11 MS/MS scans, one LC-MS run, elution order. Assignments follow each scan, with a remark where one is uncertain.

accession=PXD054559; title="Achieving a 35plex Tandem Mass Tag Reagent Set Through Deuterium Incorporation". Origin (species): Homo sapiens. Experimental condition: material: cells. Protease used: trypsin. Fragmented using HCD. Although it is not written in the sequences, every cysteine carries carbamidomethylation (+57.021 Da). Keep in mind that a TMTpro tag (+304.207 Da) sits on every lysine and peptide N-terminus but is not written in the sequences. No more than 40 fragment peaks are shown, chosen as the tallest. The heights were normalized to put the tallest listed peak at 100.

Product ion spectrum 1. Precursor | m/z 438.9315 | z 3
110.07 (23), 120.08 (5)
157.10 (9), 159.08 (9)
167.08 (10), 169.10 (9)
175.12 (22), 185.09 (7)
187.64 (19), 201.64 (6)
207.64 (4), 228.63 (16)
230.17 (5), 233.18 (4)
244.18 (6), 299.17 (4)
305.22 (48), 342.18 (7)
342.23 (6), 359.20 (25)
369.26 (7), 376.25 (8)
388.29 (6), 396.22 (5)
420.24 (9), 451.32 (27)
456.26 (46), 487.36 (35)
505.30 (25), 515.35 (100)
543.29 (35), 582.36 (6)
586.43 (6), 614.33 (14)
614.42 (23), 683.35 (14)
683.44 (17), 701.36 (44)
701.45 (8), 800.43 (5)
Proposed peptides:
  PIVSASPPSR [strong]
Annotated peaks: 175.12 y1, 359.20 y3, 456.26 y4, 228.63 y4^2, 543.29 y5, 614.33 y6, 701.36 y7, 800.43 y8, 515.35 b2, 614.42 b3, 701.45 b4, 342.18 y3-17, 683.35 y7-18, 683.44 b4-18, 487.36 a2, 586.43 a3, 157.10 internal-SP-28, 159.08 internal-SA, 167.08 internal-SP-18, 185.09 internal-SP, 305.22 cleaved tag

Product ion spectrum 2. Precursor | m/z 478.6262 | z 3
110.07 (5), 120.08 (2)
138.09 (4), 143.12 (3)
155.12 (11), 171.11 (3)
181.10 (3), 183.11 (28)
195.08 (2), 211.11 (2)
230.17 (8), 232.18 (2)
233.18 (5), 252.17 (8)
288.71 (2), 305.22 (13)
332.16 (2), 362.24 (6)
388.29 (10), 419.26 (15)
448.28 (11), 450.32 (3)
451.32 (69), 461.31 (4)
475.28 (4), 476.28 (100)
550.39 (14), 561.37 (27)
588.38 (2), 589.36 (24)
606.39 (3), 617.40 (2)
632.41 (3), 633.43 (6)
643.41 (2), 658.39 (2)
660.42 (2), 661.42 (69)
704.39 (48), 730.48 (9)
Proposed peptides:
  GGGIDPT[Dehydrated]VK [strong]
Annotated peaks: 451.32 y1, 550.39 y2, 633.43 y3, 730.48 y4, 362.24 b1, 419.26 b2, 476.28 b3, 589.36 b4, 704.39 b5, 448.28 a3, 561.37 a4, 143.12 internal-GI-28, 155.12 internal-T[Dehydrated]V-28, 171.11 internal-GI, 181.10 internal-PT[Dehydrated], 183.11 internal-T[Dehydrated]V, 305.22 cleaved tag

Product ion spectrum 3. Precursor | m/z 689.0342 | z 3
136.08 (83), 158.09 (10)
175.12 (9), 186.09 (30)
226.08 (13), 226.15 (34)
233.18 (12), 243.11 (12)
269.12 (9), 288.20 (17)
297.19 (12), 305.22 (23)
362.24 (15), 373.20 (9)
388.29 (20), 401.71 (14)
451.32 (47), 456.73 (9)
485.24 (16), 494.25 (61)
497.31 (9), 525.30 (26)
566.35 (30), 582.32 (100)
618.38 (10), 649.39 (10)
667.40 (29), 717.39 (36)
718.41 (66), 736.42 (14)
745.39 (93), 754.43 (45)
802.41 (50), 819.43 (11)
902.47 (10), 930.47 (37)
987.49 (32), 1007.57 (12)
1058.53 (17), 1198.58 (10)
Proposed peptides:
  GYGYGQGAGT[Dehydrated]LSTDK [strong]
Annotated peaks: 451.32 y1, 566.35 y2, 667.40 y3, 754.43 y4, 1007.57 y7, 362.24 b1, 525.30 b2, 582.32 b3, 745.39 b4, 802.41 b5, 930.47 b6, 987.49 b7, 1058.53 b8, 1198.58 b10, 649.39 y3-18, 736.42 y4-18, 497.31 a2, 717.39 a4, 902.47 a6, 158.09 internal-GQ-28, 186.09 internal-GQ, 243.11 internal-GQG, 269.12 internal-GAGT[Dehydrated], 136.08 immonium Y, 305.22 cleaved tag

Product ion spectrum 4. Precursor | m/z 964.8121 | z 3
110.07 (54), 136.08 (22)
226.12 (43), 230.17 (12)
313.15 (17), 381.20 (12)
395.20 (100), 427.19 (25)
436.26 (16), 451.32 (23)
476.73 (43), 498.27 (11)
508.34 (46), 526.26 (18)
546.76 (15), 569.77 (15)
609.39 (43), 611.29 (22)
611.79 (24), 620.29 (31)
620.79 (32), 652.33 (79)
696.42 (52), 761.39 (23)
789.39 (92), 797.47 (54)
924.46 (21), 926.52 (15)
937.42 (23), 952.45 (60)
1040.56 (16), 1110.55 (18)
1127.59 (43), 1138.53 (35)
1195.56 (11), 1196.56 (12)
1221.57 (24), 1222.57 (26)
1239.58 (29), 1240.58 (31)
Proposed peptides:
  MSEHYWTPQSNVSNETSTGK at M+1 [very strong]
Annotated peaks: 451.32 y1, 508.34 y2, 609.39 y3, 696.42 y4, 797.47 y5, 1040.56 y7, 1127.59 y8, 436.26 b1, 652.33 b3, 789.39 b4, 395.20 b4^2, 952.45 b5, 476.73 b5^2, 1138.53 b6, 569.77 b6^2, 1239.58 b7, 620.29 b7^2, 1221.57 b7-18, 611.29 b7-18^2, 761.39 a4, 924.46 a5, 226.12 internal-PQ, 313.15 internal-PQS, 427.19 internal-PQSN, 526.26 internal-PQSNV, 110.07 immonium H, 136.08 immonium Y, 611.79 b7-18^2 M+1, 620.79 b7^2 M+1, 1222.57 b7-18 M+1, 1240.58 b7 M+1

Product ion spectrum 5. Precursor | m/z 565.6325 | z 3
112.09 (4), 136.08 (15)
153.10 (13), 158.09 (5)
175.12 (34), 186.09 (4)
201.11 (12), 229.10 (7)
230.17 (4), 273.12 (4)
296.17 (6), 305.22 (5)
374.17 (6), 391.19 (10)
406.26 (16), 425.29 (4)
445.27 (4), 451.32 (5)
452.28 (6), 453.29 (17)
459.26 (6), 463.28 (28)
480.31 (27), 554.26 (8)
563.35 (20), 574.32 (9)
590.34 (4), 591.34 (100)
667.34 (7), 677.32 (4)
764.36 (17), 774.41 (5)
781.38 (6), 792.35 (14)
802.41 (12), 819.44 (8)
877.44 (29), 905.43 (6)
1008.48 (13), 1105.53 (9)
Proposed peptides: unassigned

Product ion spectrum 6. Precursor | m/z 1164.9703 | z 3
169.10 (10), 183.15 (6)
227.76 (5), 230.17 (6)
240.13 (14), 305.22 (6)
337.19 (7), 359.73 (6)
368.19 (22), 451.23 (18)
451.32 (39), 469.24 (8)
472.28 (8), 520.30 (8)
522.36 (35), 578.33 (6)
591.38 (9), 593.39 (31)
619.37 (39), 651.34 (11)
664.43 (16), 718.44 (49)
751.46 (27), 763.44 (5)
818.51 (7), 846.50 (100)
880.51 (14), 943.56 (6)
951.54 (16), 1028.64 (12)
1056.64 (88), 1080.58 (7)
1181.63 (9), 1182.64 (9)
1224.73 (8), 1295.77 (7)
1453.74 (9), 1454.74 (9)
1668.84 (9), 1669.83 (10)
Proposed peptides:
  GTGVVQPLPAAQTVTVSQGSQTEAESAAAK at M+1 [very strong]
Annotated peaks: 451.32 y1, 522.36 y2, 593.39 y3, 664.43 y4, 751.46 y5, 880.51 y6, 951.54 y7, 1080.58 y8, 1181.63 y9, 1453.74 y12, 1668.84 y14, 520.30 b3, 619.37 b4, 718.44 b5, 846.50 b6, 943.56 b7, 1056.64 b8, 1224.73 b10, 1295.77 b11, 591.38 a4, 818.51 a6, 1028.64 a8, 169.10 internal-PA, 240.13 internal-PAA, 368.19 internal-PAAQ, 469.24 internal-PAAQT, 578.33 internal-PLPAAQ, 305.22 cleaved tag, 1182.64 y9 M+1, 1454.74 y12 M+1, 1669.83 y14 M+1

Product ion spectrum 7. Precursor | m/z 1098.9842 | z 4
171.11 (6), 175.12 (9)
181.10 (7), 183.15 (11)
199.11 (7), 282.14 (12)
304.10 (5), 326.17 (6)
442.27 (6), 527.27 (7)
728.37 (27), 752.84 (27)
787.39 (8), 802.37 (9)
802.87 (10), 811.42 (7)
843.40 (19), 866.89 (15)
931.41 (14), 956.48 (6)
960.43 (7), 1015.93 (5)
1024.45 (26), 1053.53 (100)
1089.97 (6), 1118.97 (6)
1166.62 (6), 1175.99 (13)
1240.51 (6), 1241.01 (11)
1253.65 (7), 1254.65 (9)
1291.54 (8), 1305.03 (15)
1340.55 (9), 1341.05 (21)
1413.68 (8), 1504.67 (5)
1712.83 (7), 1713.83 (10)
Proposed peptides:
  HTEDREEGMDVEEGEMGDEEAPTTCSIPIDYNLYR at M+1 [very strong]
Annotated peaks: 175.12 y1, 728.37 y5, 843.40 y6, 956.48 y7, 1053.53 y8, 527.27 y8^2, 1166.62 y9, 1253.65 y10, 1413.68 y11, 1712.83 y14, 442.27 b1, 787.39 b4, 1504.67 b10, 752.84 b10^2, 802.37 b11^2, 866.89 b12^2, 931.41 b13^2, 1024.45 b15^2, 1089.97 b16^2, 1175.99 b18^2, 1240.51 b19^2, 1305.03 b20^2, 1340.55 b21^2, 1015.93 b15-17^2, 171.11 internal-PT-28, 181.10 internal-PT-18, 199.11 internal-PT, 304.10 internal-GMD, 326.17 internal-PID, 802.87 b11^2 M+1, 1241.01 b19^2 M+1, 1254.65 y10 M+1, 1341.05 b21^2 M+1, 1713.83 y14 M+1

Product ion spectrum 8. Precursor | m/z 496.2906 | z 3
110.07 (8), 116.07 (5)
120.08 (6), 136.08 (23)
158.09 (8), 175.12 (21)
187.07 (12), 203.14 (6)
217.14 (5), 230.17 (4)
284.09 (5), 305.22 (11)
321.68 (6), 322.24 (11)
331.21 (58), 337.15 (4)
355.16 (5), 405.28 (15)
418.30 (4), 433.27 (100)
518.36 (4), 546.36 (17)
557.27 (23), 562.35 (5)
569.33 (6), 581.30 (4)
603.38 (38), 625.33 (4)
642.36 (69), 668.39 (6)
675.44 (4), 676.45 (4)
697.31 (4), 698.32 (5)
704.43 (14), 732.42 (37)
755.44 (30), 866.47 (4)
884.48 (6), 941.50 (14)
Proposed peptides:
  QLGELLT[Dehydrated]DGVR [weak]
  QLGELLTD[Dehydrated]GVR [very weak]
The peaks do not settle the modification site.
Annotated peaks for the leading candidate: 175.12 y1, 331.21 y3, 642.36 y6, 321.68 y6^2, 755.44 y7, 884.48 y8, 941.50 y9, 433.27 b1, 546.36 b2, 603.38 b3, 732.42 b4, 158.09 y1-17, 625.33 y6-17, 866.47 y8-18, 405.28 a1, 518.36 a2, 704.43 a4, 187.07 internal-GE, 355.16 internal-T[Dehydrated]DGV, 305.22 cleaved tag

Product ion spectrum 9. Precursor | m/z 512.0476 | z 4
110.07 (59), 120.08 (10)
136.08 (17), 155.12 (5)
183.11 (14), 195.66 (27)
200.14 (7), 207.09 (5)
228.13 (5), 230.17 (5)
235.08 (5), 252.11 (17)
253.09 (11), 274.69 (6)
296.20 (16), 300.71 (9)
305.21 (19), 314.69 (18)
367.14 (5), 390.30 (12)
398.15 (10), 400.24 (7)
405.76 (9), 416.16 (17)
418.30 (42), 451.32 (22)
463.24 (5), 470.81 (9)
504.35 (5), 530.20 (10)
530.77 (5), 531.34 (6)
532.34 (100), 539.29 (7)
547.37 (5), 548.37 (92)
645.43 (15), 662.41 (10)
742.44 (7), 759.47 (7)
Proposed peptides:
  INLN[Ammonia-loss]LIYDHNPK [moderate]
Annotated peaks: 451.32 y1, 548.37 y2, 274.69 y2^2, 400.24 y4^2, 539.29 y6^2, 418.30 b1, 532.34 b2, 645.43 b3, 742.44 b4, 530.77 y6-17^2, 390.30 a1, 504.35 a2, 200.14 internal-NL-28, 228.13 internal-NL, 252.11 internal-HN, 253.09 internal-DH, 367.14 internal-DHN, 416.16 internal-YDH, 530.20 internal-YDHN, 110.07 immonium H, 136.08 immonium Y, 305.21 cleaved tag

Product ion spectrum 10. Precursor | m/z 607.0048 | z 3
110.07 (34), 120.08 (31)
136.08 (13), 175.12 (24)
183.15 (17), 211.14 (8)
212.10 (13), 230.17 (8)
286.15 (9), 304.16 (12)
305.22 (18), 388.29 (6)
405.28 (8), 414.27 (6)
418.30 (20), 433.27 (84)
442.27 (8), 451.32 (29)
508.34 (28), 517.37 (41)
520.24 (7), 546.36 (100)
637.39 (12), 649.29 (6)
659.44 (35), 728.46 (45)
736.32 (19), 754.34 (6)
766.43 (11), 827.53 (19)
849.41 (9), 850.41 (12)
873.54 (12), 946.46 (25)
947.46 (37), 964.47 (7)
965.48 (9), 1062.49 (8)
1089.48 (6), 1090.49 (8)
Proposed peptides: no confident match

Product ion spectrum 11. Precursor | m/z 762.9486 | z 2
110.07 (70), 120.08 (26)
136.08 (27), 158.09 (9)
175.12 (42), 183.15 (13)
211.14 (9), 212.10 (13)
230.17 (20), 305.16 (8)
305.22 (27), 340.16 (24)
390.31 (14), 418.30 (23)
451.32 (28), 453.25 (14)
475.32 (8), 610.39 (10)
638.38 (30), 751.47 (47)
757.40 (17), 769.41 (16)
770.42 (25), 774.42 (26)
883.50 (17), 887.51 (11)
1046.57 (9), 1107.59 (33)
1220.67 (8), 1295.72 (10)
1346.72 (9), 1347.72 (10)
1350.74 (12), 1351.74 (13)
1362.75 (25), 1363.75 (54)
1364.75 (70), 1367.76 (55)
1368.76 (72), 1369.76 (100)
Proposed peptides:
  LGYLPNQLFR [very strong]
Annotated peaks: 175.12 y1, 774.42 y6, 887.51 y7, 1107.59 y9, 418.30 b1, 475.32 b2, 638.38 b3, 751.47 b4, 158.09 y1-17, 305.16 y2-17, 757.40 y6-17, 390.31 a1, 610.39 a3, 340.16 internal-PNQ, 453.25 internal-LPNQ, 120.08 immonium F, 136.08 immonium Y, 305.22 cleaved tag